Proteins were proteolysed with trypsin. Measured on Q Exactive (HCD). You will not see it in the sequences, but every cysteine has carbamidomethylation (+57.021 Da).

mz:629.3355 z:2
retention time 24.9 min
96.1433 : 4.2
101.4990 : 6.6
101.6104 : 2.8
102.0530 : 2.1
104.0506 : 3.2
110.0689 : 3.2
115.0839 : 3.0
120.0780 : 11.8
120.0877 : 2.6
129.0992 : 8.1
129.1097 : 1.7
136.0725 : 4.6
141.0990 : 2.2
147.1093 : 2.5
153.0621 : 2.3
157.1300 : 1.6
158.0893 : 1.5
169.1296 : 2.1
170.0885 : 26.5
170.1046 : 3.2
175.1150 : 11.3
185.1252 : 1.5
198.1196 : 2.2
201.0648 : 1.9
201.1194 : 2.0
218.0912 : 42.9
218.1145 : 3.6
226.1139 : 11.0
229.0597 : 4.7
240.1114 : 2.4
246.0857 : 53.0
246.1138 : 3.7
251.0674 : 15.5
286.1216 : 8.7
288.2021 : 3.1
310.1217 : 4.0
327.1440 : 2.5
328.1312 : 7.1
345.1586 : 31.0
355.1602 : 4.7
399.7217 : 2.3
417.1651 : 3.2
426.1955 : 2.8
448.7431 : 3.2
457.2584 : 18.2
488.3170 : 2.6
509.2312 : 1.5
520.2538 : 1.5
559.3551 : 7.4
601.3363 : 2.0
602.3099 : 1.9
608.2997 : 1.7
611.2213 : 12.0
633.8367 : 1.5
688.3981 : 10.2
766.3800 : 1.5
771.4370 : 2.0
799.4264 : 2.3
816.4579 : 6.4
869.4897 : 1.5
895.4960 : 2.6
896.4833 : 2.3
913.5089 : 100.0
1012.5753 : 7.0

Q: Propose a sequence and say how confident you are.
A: NMVPQEATVLR - firm, 99%

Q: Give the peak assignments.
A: y8 913.5089; b3 345.1586; y8++ 457.2584; y6 688.3981; y5 559.3551; b3-NH3 328.1312; y9 1012.5753; y7 816.4579; internal PQE 355.1602; imm(M) 104.0506; y8-NH3++ 448.7431; y2 288.2021; internal PQEA 426.1955; y4 488.3170; y8-H2O 895.4960; y7-NH3 799.4264; y8-NH3 896.4833

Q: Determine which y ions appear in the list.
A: y2, y4, y5, y6, y7, y8 and y9.

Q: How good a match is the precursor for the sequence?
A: The error is +1.4 ppm relative to the theoretical m/z of 629.3346.

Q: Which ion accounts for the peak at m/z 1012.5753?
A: The peak at m/z 1012.5753 belongs to y9, i.e. the last 9 residues (VPQEATVLR), charge 1+.